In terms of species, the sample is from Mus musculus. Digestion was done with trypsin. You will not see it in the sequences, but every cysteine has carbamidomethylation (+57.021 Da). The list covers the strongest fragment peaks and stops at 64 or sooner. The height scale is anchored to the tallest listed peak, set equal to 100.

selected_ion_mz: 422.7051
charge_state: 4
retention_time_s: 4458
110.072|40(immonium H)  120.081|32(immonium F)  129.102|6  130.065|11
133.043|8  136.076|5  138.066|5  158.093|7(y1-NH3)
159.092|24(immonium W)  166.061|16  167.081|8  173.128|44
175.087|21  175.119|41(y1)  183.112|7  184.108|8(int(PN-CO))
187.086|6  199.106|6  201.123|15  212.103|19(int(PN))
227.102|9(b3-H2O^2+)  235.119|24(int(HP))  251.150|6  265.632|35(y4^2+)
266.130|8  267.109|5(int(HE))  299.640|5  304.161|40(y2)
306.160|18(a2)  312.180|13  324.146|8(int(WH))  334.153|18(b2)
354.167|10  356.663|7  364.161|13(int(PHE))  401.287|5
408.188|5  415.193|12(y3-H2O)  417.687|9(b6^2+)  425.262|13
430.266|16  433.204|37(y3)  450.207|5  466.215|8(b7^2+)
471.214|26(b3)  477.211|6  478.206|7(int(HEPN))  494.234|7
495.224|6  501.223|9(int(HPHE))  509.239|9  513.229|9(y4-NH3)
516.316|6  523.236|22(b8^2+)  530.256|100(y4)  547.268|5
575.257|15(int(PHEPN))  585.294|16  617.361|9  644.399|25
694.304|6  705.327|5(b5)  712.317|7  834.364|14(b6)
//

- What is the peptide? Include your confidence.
  1. FWHPHEPNLPEER (prob. 0.99)

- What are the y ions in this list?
  y1, y2, y3 and y4.

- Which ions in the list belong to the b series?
  b2, b3, b5, b6, b7 and b8.

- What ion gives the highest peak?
  Assignment for m/z 530.256: y4, i.e. the last 4 residues (PEER), charge 1+.

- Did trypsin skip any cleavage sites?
  It has none.